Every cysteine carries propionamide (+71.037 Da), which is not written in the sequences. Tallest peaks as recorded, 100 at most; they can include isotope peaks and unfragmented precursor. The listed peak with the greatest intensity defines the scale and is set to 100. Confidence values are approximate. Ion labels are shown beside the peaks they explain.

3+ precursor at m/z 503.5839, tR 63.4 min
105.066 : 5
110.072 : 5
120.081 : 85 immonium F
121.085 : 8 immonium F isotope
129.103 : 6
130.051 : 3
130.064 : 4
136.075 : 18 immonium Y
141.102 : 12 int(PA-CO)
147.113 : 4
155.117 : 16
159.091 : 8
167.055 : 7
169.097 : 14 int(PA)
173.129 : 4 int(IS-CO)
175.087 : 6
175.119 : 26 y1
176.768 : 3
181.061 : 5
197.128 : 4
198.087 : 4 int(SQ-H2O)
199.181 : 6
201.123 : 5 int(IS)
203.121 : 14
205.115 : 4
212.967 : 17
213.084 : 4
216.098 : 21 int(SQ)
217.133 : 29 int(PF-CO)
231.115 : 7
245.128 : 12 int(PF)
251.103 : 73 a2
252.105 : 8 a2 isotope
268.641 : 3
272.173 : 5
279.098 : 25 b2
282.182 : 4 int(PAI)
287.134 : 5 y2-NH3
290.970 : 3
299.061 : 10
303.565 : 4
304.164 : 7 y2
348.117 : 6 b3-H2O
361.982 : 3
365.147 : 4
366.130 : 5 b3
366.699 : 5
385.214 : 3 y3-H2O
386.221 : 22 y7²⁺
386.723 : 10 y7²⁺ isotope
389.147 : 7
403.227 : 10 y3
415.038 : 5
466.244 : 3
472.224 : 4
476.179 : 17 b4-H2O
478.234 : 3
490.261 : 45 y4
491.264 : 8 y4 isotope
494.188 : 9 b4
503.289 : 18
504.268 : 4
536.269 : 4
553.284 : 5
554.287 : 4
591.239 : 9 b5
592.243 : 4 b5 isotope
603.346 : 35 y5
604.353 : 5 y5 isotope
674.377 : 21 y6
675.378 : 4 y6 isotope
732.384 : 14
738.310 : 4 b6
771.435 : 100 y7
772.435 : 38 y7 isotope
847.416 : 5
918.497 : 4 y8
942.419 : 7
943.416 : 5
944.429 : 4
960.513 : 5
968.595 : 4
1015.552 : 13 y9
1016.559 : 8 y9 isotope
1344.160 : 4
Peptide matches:
1) DYSQPFPAISVER	99%
Modified residues: none; Chemical formula: C68H101N17O22; Error: -0.6 ppm; Share of listed intensity explained: 73%; Backbone bonds with an ion: 11 of 12; Protein: Low-density lipoprotein receptor-related protein 2 (LRP2, F1N6H1); Residues: 2403-2415; Species: Bos taurus; Order taken from the database: D1-Y2

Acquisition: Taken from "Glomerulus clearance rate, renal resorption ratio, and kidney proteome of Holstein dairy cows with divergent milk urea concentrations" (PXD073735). The sample derives from Bos taurus. Recorded for this sample: strain: German Holstein; material: kidney cortex and medulla; medium: total mixed ration, 15% crude protein. The peptides result from digestion with trypsin. The spectra were recorded on Q Exactive HF.